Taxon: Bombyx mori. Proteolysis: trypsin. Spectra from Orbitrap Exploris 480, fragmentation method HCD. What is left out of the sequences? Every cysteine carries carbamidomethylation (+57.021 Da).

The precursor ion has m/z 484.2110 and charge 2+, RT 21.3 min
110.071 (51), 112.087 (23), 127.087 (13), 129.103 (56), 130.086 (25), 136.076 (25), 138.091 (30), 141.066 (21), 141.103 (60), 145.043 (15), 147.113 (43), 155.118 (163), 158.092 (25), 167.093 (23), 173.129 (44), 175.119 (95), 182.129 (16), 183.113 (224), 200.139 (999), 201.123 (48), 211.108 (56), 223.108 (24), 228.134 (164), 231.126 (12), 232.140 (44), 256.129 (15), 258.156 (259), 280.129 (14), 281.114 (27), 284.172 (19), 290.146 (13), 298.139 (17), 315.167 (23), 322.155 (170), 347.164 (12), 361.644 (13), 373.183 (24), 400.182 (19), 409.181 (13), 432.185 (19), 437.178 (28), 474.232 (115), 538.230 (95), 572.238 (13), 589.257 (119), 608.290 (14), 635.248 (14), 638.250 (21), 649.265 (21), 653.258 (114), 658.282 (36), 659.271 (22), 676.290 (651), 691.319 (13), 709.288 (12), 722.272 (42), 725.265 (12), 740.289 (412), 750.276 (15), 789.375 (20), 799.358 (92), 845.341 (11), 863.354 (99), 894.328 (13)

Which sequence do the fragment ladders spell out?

The 2+ precursor at m/z 484.2110 corresponds to a neutral mass of 966.407 Da.

y ions: C-terminus first, starting mass water plus a proton (19.018):
y1 175.119: +156.101 = R
y2 322.155: +147.036 = M(+15.99)
y3 437.178: +115.023 = D
y4 538.230: +101.052 = T
y5 653.258: +115.028 = D
y6 740.289: +87.031 = S
Subtracting the last y ion from MH+: 227.13 = tentatively A + R, or L/I + N, or Q + V, order unknown

With a proton (1.007) as the starting point, the b ladder from the N-terminus reads:
b2 228.134: +227.127 = tentatively A + R, or L/I + N, or Q + V, order unknown
b3 315.167: +87.033 = S

These singly charged ions give only part of the sequence: {227.127}SDTDM(+15.99)R.

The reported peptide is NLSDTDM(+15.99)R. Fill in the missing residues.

NL accounts for the 227.127 gap (calc. 227.127).
Peptide mass: 966.408 Da (calculated).

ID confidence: very strong
Assignments:
200.14  a2
676.29  y6-CH4SO
740.29  y6
258.16  y2-CH4SO
183.11  internal LS-H2O
322.16  y2
228.13  b2
589.26  y5-CH4SO
474.23  y4-CH4SO
653.26  y5
175.12  y1
538.23  y4
211.11  b2-NH3
201.12  internal LS
173.13  internal LS-CO
722.27  y6-H2O
437.18  y3
158.09  y1-NH3
373.18  y3-CH4SO
315.17  b3
112.09  immonium R-NH3
789.38  y7-CH4SO
298.14  b3-NH3
635.25  y5-H2O
361.64  y6-H2O 2+